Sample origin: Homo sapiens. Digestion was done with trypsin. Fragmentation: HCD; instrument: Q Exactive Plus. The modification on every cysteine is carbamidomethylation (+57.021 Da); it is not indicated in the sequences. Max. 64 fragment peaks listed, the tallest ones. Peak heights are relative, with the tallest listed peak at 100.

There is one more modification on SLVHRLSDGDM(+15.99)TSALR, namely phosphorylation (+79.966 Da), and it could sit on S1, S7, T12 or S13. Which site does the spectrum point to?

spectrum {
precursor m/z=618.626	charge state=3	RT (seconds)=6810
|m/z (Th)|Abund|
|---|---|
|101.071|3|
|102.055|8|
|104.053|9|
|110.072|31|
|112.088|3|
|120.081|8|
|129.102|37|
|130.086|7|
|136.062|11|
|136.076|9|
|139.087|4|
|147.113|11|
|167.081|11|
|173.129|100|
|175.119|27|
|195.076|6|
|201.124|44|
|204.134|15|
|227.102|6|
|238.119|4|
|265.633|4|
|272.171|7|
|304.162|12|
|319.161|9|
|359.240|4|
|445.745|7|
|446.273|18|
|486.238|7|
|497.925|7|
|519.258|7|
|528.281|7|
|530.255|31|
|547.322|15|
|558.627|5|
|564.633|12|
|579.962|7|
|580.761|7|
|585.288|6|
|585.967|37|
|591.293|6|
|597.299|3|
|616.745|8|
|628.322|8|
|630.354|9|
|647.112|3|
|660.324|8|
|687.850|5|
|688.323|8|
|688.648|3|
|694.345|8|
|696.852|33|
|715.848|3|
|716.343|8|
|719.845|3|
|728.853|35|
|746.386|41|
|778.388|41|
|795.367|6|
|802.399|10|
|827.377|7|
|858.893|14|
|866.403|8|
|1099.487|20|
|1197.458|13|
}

The modification resides on S7; written in full, SLVHRLS(+79.97)DGDM(+15.99)TSALR. A fit to y5 at 547.322, y6 at 694.345 and y8 at 866.403 is obtained with S7 and not with T12. The fragment evidence, b2 at 201.124 and y14++ at 827.377, agrees with S7 but not with S1. y4 at 446.273, y5 at 547.322 and y6 at 694.345 will fit S7 but will not fit S13.

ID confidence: 0.99
Assigned peaks:
mz,ion
173.13,a2
201.12,b2
778.39,y14-H3PO4++
585.97,precursor-H3PO4+++
728.85,y13-H3PO4++
110.07,immonium H
175.12,y1
446.27,y4
547.32,y5
104.05,immonium M
630.35,y6-CH4SO
660.32,y12-H3PO4++
694.35,y6
866.40,y8
580.76,b10++
827.38,y14++
445.75,b8-H3PO4++
359.24,y3
112.09,immonium R-NH3